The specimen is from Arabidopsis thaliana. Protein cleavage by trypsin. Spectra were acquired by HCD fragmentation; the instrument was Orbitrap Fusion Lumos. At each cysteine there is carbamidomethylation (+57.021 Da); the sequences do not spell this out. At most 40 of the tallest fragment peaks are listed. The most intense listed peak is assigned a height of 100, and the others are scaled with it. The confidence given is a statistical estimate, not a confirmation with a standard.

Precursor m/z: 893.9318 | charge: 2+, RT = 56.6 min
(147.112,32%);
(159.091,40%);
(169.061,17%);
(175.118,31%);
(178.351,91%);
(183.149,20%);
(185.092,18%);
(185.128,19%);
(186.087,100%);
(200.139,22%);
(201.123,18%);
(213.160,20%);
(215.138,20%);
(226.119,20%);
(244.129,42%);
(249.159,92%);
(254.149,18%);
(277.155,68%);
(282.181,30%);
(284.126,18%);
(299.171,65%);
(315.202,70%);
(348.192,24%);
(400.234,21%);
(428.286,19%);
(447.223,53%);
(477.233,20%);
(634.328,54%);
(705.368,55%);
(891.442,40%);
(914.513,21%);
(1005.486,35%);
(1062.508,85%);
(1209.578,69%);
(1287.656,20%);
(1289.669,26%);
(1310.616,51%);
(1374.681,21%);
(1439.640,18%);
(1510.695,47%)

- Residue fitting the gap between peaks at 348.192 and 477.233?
  They sit 129.041 apart, and that matches glutamate (E) (residue mass 129.043).

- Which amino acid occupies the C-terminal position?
  Glutamine, i.e. Q.

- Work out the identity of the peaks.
  Imm-W (159.091), LA internal (185.128), y2-H2O (226.119), y2 (244.129), a2 (249.159), b2 (277.155), b3 (348.192), y3 (400.234), b4 (477.233), y5 (634.328), y6 (705.368), y7 (891.442), y8 (1005.486), y9 (1062.508), y10 (1209.578), y11 (1310.616), y13 (1510.695)

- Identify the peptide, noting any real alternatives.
  YLAETFGNWASFRPQ
Probability: 99%
Close rivals: none

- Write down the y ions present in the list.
  y2, y3, y5, y6, y7, y8, y9, y10, y11 and y13.